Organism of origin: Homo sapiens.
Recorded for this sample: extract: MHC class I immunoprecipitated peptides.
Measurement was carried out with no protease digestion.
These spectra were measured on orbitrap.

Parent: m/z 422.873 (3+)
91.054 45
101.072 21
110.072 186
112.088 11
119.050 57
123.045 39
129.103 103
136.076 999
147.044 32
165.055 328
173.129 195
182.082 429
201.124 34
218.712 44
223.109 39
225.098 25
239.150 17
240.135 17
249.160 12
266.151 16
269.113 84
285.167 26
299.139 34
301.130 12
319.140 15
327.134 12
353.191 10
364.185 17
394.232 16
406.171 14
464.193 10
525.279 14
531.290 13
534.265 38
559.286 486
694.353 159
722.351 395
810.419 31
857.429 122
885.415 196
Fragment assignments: y1+ +Y = 182.082, y2+ +S = 269.113, b2+ +RQ = 285.167, b4+ +HH = 559.286, b5+ +Y = 722.351, b6+ +Y = 885.415, y3-H2O+ = 364.185, b8-H2O++ = 534.265, a3+ = 394.232, a4+ = 531.290, a5+ = 694.353, internal-LS-CO = 173.129, internal-LS = 201.124, internal-YY-CO = 299.139, internal-HY = 301.130, internal-YY = 327.134, internal-HYY = 464.193, immonium Q = 101.072, immonium H = 110.072, immonium R-NH3 = 112.088, immonium Y = 136.076
Top hit: RQHHYYLSY
ID confidence: 99%
Modified residues: none | Theoretical neutral mass: 1265.5942 Da | Intensity explained: 77% | Bond coverage: 6 of 8 | Protein match: Nuclear pore complex protein Nup214 (NUP214, P35658) | Neutral mass: 1265.597 Da